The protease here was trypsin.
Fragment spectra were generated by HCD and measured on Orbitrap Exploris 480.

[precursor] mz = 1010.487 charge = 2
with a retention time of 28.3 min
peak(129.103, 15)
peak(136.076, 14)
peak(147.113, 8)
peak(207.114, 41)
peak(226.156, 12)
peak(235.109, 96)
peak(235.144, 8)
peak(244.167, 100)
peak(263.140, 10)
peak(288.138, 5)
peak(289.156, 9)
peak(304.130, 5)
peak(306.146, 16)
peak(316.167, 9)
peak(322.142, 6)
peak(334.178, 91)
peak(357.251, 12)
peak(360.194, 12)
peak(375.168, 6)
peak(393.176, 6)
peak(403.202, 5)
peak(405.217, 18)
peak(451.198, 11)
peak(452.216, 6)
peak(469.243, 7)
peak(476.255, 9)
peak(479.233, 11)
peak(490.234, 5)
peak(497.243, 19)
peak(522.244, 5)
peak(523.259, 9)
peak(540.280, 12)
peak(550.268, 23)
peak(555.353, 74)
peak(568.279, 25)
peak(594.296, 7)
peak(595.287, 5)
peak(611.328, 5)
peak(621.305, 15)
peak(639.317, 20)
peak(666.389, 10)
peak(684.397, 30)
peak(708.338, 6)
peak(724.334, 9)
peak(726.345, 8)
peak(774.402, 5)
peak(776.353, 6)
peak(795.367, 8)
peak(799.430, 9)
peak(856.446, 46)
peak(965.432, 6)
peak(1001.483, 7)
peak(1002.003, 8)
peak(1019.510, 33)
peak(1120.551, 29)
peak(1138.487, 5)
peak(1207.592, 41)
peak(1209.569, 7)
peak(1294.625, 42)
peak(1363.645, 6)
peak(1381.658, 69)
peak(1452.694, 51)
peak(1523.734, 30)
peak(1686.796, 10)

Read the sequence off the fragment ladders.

The 2+ precursor ion, m/z 1010.487, has neutral mass 2018.959 Da.

y series, read from the C-terminus, beginning at water plus a proton (19.018):
y1 147.113: +128.095 = K
y2 244.167: +97.054 = P
y3 357.251: +113.084 = L/I
y5 555.353: +198.102 = possibly P + T (order not shown)
y6 684.397: +129.044 = E
y7 799.430: +115.033 = D
y8 856.446: +57.016 = G
y9 1019.510: +163.064 = Y
y10 1120.551: +101.041 = T
y11 1207.592: +87.041 = S
y12 1294.625: +87.033 = S
y13 1381.658: +87.033 = S
y14 1452.694: +71.036 = A
y15 1523.734: +71.040 = A
y16 1686.796: +163.062 = Y
Gap from the last y ion to MH+: 333.17 = residues left unassigned

b ions in order from the N-terminus, measured from a proton (1.007):
b2 235.109: +234.102 = possibly A + Y, or F + S, or H + P (order not shown)
b3 334.178: +99.069 = V
b4 497.243: +163.065 = Y
b5 568.279: +71.036 = A
b6 639.317: +71.038 = A
b7 726.345: +87.028 = S

These steps get as far as <gap 234.102>VYAASSSTYGDE<gap 198.102>LPK, leaving the gaps open. I and L are not distinguished.

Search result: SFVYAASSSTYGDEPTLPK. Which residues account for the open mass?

SF weighs 234.100, for the gap of 234.102.
PT weighs 198.100, for the gap of 198.102.
Peptide mass: 2018.947 Da (calculated).

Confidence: firm, 99%
Fragment annotation: 147.113 (y1+), 244.167 (y2+), 357.251 (y3+), 555.353 (y5+), 684.397 (y6+), 799.430 (y7+), 856.446 (y8+), 1019.510 (y9+), 1120.551 (y10+), 1207.592 (y11+), 1294.625 (y12+), 1381.658 (y13+), 1452.694 (y14+), 1523.734 (y15+), 1686.796 (y16+), 235.109 (b2+), 334.178 (b3+), 497.243 (b4+), 568.279 (b5+), 639.317 (b6+), 726.345 (b7+), 129.103 (y1-H2O+), 226.156 (y2-H2O+), 666.389 (y6-H2O+), 1363.645 (y13-H2O+), 316.167 (b3-H2O+), 479.233 (b4-H2O+), 550.268 (b5-H2O+), 621.305 (b6-H2O+), 708.338 (b7-H2O+), 795.367 (b8-H2O+), 207.114 (a2+), 1001.483 (prec-H2O++), 235.144 (int. VY-CO), 263.140 (int. VY), 304.130 (int. TYG-H2O), 306.146 (int. YAA), 322.142 (int. TYG), 393.176 (int. YAAS), 405.217 (int. VYAA), 136.076 (immonium Y)